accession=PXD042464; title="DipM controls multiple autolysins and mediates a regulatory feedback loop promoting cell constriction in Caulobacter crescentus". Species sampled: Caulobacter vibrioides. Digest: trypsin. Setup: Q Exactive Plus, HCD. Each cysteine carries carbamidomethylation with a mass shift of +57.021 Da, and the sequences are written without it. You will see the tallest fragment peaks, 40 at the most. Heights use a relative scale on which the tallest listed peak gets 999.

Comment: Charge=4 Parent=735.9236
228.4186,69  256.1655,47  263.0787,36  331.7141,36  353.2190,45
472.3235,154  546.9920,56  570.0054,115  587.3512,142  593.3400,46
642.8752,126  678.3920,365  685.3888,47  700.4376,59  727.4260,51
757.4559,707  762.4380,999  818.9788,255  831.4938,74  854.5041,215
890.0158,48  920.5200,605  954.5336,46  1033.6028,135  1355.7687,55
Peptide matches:
- ALALKPNPTHAAVAPALAAEIYGLDILAR, probability 0.99
PTMs: none; Elemental formula: C135H222N36O37; Matched intensity: 92%; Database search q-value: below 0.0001; From protein: prephenate dehydratase (CCNA_03028, A0A0H3CAK0); Protein positions: 136-164; Species: Caulobacter vibrioides; Observed mass: 2939.665 Da; Order taken from the database: A1-A3, L4-A12, P15-A16, I26-R29
Fragment ions: 256.1655 -> b3, 353.2190 -> internal-APAL, 472.3235 -> y4, 570.0054 -> b18+++, 587.3512 -> y5, 593.3400 -> b12++, 642.8752 -> b13++, 678.3920 -> b14++, 700.4376 -> y6, 757.4559 -> y7, 762.4380 -> b16++, 818.9788 -> b17++, 854.5041 -> b18++, 890.0158 -> b19++, 920.5200 -> y8, 954.5336 -> b20++, 1033.6028 -> y9, 1355.7687 -> b14